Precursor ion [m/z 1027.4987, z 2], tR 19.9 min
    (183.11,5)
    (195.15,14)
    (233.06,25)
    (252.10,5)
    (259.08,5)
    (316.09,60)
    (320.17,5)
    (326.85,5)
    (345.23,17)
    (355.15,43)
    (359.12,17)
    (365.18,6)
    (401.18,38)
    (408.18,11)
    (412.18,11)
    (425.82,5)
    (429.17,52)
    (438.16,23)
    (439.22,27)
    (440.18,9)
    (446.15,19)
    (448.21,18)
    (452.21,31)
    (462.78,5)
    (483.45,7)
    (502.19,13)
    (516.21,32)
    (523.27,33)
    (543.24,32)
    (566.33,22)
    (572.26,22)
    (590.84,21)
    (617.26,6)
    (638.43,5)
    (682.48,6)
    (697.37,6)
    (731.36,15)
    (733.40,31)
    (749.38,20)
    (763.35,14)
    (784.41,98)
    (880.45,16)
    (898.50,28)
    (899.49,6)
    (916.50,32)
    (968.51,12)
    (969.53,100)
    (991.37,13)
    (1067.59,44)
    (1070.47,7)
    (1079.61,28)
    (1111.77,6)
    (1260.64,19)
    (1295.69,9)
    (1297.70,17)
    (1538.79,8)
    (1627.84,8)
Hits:
1) [Gln->pyro-Glu]-QM[Oxidation]GLSDQDIVALSGGHTLGR - near certain, 99%
Modifications: cyclisation to pyroglutamate on the N-terminus and oxidation on M2
Elemental formula: C85H140N26O31S
Monoisotopic mass: 2052.9899 Da
Precursor error: -3.4 ppm
Share of listed intensity explained: 41%
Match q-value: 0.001
Neutral mass: 2052.983 Da
Fragment matches: 784.41 is y(8); 316.09 is b(3); 429.17 is b(4); 1067.59 is y(11); 401.18 is a(4); 516.21 is b(5); 452.21 is b(5)-CH4SO; 590.84 is y(12) 2+; 446.15 is internal SDQD; 345.23 is y(3); 359.12 is internal DQD; 880.45 is y(9)-NH3; 968.51 is y(10); 1295.69 is y(13); 1538.79 is y(15); 697.37 is y(7); 259.08 is b(2)

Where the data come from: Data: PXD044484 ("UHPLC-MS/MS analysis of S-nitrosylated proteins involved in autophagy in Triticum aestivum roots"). This one is from Triticum aestivum. The study examines protein S-nitrosylation in wheat roots during induced autophagy. Roots were incubated in water (control), antimycin A, potassium nitrite or S-nitrosoglutathione, and gel bands reacting with anti-S-nitrosocysteine antibodies were cut and identified by bottom-up proteomics. The sample: strain: Kazanskaya Yubileinaya; material: root tips; extract: water-soluble proteins, in-gel trypsin digest of excised gel band. Protease: trypsin. Mass spectrometer: timsTOF Pro 2.